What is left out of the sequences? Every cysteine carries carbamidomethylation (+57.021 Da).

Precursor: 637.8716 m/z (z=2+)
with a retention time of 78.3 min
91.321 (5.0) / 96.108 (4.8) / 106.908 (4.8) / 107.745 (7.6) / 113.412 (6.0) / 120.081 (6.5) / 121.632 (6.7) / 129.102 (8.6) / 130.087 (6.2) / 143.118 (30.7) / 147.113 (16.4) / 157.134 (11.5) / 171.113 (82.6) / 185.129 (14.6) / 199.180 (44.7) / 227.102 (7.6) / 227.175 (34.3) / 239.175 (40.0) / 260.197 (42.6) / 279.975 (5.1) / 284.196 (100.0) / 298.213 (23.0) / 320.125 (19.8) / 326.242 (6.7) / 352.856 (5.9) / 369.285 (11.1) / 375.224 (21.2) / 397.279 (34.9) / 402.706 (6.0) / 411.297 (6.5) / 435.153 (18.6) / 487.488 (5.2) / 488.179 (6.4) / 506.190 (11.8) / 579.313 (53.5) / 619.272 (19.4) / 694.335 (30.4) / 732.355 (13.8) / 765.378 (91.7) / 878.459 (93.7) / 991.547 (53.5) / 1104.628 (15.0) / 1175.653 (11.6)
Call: VAILIADGFDLK (0.99)
Chemical formula: C60H99N13O17 | Precursor error: +0.4 ppm | Protein: Catalase (ASPBRDRAFT_35995, A0A1L9UYS1) | Residues the ladder does not order: V1-A2, G8-F9
Peak labels: 147.113 = y1 +K, 260.197 = y2 +L, 375.224 = y3 +D, 579.313 = y5 +GF, 694.335 = y6 +D, 765.378 = y7 +A, 878.459 = y8 +I, 991.547 = y9 +L, 1104.628 = y10 +I, 171.113 = b2 +VA, 284.196 = b3 +I, 397.279 = b4 +L, 129.102 = y1-H2O, 130.087 = y1-NH3, 143.118 = a2, 369.285 = a4, 157.134 = int. AI-CO, 185.129 = int. AI, 199.180 = int. IL-CO, 227.175 = int. IL, 298.213 = int. AIL, 320.125 = int. DGF, 411.297 = int. AILI, 435.153 = int. DGFD, 120.081 = immonium F

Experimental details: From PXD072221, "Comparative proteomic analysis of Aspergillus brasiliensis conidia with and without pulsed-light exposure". Taxonomy: Aspergillus brasiliensis CBS 101740. The sample: strain: CBS 101740; material: conidia; treatment: untreated control; dose: 0 J/cm2. For digestion, trypsin was used. Spectrometer: Q Exactive HF.